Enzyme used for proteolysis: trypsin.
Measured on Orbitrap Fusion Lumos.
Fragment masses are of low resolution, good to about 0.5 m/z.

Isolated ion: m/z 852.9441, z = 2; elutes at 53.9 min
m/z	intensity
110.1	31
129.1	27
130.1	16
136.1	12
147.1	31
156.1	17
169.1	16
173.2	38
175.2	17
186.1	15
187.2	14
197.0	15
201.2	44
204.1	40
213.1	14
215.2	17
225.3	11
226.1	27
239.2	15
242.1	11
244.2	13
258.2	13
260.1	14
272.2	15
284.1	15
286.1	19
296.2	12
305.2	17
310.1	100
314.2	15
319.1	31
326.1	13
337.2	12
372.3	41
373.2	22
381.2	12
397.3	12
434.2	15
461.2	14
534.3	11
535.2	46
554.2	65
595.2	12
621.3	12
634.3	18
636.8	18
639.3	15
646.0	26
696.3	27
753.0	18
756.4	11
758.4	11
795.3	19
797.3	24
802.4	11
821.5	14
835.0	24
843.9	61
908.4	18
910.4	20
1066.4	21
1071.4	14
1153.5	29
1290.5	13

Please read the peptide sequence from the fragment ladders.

A precursor at m/z 852.9441 with charge 2+ means a neutral mass of 1703.874 Da.

The y series is read from the C-terminus and starts from water plus a proton (19.018):
y1 147.1: +128.1 = K/Q
y2 204.1: +57.0 = G
y3 319.1: +115.0 = D
y4 434.2: +115.1 = D
y5 535.2: +101.0 = T
y6 634.3: +99.1 = V
y7 797.3: +163.0 = Y
y8 910.4: +113.1 = L/I
y 1066.4: +156.0 = possibly R, or G + V
y 1153.5: +87.1 = S
y 1290.5: +137.0 = H
Gap from the last y ion to MH+: 414.4 = an unresolved gap

b fragments, read from the N-terminus, starting with one proton (1.007):
b2 201.2: +200.2 = possibly A + E, or L/I + S, or T + V
b3 314.2: +113.0 = L/I
b 639.3: +325.1 = an unresolved gap
b 696.3: +57.0 = G
b 795.3: +99.0 = V
b 908.4: +113.1 = L/I
b 1071.4: +163.0 = Y

The complement of y 1290.5 lies 101.2 from b 314.2: T

Sequence with mass gaps: [gap 200.2]LTHSGVLYVTDDG(K/Q). Any L could be I.

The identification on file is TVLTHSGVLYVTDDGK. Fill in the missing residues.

200.2 Da is TV, whose residues add up to 200.116.
The peptide's calculated mass is 1703.873 Da.

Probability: 0.99
Identified fragments:
immonium H	110.1
y1-H2O	129.1
immonium Y	136.1
y1	147.1
a2	173.2
y2-H2O	186.1
b2	201.2
y2	204.1
a3	286.1
b3-H2O	296.2
b3	314.2
y3	319.1
b4-H2O	397.3
y4	434.2
b5-H2O	534.3
y5	535.2
b6-H2O	621.3
y6	634.3
b6	639.3
y12++	646.0
b7	696.3
y14++	753.0
b8	795.3
y7	797.3
y15++	802.4
p-H2O++	843.9
b9	908.4
y8	910.4
y10	1066.4
b10	1071.4
y11	1153.5
y12	1290.5